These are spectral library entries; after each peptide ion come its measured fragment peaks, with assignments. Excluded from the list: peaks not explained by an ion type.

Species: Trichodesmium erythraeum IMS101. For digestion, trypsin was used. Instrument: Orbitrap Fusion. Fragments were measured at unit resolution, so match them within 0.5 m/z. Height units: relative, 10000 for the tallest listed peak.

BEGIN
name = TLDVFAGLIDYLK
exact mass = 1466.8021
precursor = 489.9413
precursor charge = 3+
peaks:
	136.11=3518 Y immonium
	147.00=2993 y1
	187.10=7544 a2
	215.16=2910 b2
	260.17=2654 y2
	330.07=10000 b3
	401.23=1868 a4
	423.20=6514 y3
	429.16=3015 b4
	538.25=6929 y4
	548.29=2064 a5
	651.37=7217 y5
	652.29=4036 y5 isotope
	821.50=3074 y7
END
Confidence: 99%

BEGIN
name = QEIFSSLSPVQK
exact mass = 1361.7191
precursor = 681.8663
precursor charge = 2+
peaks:
	147.08=1261 y1
	230.09=2422 a2
	240.09=3755 b2-H2O
	257.18=1499 y2-H2O
	258.11=7861 b2
	275.15=3408 y2
	353.15=2124 b3-H2O
	354.13=2671 b3-NH3
	371.24=2216 b3
	454.25=1283 y4-NH3
	471.28=10000 y4
	472.30=2991 y4 isotope
	500.23=1331 b4-H2O
	558.31=5034 y5
	559.33=1465 y5 isotope
	671.34=1730 y6
	674.32=1483 b6-H2O
	758.42=2949 y7
	845.45=6016 y8
	846.47=2676 y8 isotope
	874.41=1896 b8-H2O
	992.48=2959 y9
	1105.59=1686 y10
END
Confidence: 99%

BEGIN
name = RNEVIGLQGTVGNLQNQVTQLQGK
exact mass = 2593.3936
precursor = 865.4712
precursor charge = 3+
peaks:
	136.01=3508 b2(2+)
	204.10=3936 y2
	332.11=3010 y3
	445.22=5874 y4
	499.26=2473 b4
	612.30=3882 b5
	669.36=3748 b6
	674.35=6460 y6
	675.30=3481 y6 isotope
	726.36=3440 b14(2+)
	773.47=4724 y7
	782.40=10000 b7
	783.38=4788 b7 isotope
	907.34=5215 y17(2+)
	910.41=4290 b8
	967.44=3606 b9
	1015.52=4915 y9
	1143.59=3323 y10
	1144.43=2878 y10 isotope
	1338.61=3708 b13
END
Confidence: 99%

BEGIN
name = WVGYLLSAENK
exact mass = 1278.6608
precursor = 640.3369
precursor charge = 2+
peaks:
	136.02=2034 Y immonium
	147.16=1339 y1
	258.13=10000 a2
	261.10=2888 y2
	286.13=2642 b2
	343.15=1986 b3
	390.18=1963 y3
	461.18=4250 y4
	530.27=1147 y5-H2O
	548.22=5493 y5
	549.18=1181 y5 isotope
	661.33=3337 y6
	662.38=1133 y6 isotope
	774.38=2832 y7
	937.45=1449 y8
	994.51=7773 y9
	995.45=5142 y9 isotope
	1093.51=1890 y10
	1094.48=1304 y10 isotope
END
Confidence: 99%